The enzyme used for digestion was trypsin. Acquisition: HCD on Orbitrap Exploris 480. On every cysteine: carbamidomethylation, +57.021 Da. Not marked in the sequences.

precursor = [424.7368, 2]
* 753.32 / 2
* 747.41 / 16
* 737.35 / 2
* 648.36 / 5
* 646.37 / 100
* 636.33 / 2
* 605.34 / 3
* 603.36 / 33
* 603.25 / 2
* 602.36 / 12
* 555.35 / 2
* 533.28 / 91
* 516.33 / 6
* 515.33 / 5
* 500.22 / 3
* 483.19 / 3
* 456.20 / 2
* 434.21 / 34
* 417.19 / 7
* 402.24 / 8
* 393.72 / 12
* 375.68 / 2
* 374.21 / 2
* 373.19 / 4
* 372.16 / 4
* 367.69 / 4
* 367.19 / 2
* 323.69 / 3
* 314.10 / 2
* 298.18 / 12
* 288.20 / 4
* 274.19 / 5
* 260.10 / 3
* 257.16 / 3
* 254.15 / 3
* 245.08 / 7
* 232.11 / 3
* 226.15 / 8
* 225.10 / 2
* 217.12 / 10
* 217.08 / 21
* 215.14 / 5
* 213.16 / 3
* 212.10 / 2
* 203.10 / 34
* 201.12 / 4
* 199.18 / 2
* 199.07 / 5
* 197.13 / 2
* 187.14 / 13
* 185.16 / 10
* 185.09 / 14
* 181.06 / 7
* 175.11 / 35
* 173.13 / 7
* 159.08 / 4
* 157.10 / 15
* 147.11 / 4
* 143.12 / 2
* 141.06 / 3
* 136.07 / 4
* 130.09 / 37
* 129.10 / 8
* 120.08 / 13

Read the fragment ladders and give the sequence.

At charge 2+, a precursor m/z of 424.7368 gives a neutral mass of 847.459 Da.

The y ions, taken from the C-terminus, build up from water plus a proton (19.018):
y2 288.20: +269.18 = a gap consistent with L/I + R
y3 402.24: +114.04 = N
y4 533.28: +131.04 = M
y5 646.37: +113.09 = L/I
y6 747.41: +101.04 = T
Delta (MH+ - last y): 101.06 = T

Sequence with mass gaps: TTLMN[269.18]. Read L as L or I.

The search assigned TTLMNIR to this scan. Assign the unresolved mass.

269.18 Da is IR, whose residues add up to 269.185.
Calculated mass 847.459 Da; observed 847.459 Da.

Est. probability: 0.95
Annotated peaks: 175.11 is a2, 185.09 is b2-H2O, 187.14 is int. TL-CO, 197.13 is int. TL-H2O, 203.10 is b2, 215.14 is int. TL, 288.20 is y2, 298.18 is b3-H2O, 323.69 is y5++, 374.21 is y6++, 402.24 is y3, 533.28 is y4, 646.37 is y5, 747.41 is y6